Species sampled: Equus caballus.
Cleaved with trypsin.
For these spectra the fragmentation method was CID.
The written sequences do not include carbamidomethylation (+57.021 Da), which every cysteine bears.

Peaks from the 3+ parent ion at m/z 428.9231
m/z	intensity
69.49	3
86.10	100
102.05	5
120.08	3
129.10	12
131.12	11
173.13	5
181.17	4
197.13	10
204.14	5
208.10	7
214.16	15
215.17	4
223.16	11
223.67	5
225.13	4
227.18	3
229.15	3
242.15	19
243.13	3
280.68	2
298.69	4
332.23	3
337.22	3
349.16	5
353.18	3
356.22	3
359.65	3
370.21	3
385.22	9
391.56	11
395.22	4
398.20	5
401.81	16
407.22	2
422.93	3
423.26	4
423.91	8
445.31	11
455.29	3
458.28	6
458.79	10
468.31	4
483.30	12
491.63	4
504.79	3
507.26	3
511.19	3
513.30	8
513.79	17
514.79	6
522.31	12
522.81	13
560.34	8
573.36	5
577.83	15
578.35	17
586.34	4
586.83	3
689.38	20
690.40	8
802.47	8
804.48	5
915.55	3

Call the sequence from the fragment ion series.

For the precursor at m/z 428.9231 in charge state 3+, the neutral mass is 1283.747 Da.

The y ladder begins at 19.018 (water plus a proton) and is read from the C-terminus:
y2 204.14: +185.12 = a mass that would fit G + K
y3 332.23: +128.09 = K
y4 445.31: +113.08 = L/I
y5 560.34: +115.03 = D
y6 689.38: +129.04 = E
y7 802.47: +113.09 = L/I
y8 915.55: +113.08 = L/I
From the final y ion to the whole peptide (MH+): 369.20 = a gap that this step does not resolve

b ladder (N-terminus first), start = proton (1.007):
b2 242.15: +241.14 = a mass that would fit L/I + Q
b3 370.21: +128.06 = Q
b4 483.30: +113.09 = L/I

Putting the steps together: [gap 241.14]QLLEDLK[gap 185.12]. This is not a full sequence. Read L as L or I.

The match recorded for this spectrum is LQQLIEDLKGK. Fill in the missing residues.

241.14: LQ, 241.143 by calculation
185.12: GK, 185.116 by calculation
The whole peptide comes to 1283.745 Da, against 1283.747 measured.

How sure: almost certain
Labelled peaks: 86.10 is imm L/I | 689.38 is y6 | 242.15 is b2 | 513.79 is y9-NH3²⁺ | 214.16 is a2 | 577.83 is y10-NH3²⁺ | 522.81 is y9²⁺ iso1 | 483.30 is b4 | 522.31 is y9²⁺ | 223.16 is y4²⁺ | 445.31 is y4 | 513.30 is y9-H2O²⁺ | 802.47 is y7 | 560.34 is y5 | 458.28 is y8²⁺ | 102.05 is imm E | 204.14 is y2 | 586.34 is y10²⁺ | 423.26 is prec-H2O³⁺ iso1 | 225.13 is b2-NH3 | 353.18 is b3-NH3 | 370.21 is b3 | 422.93 is prec-H2O³⁺ | 356.22 is internal-LIE | 332.23 is y3 | 227.18 is internal-LI | 243.13 is internal-IE | 915.55 is y8 | 280.68 is y5²⁺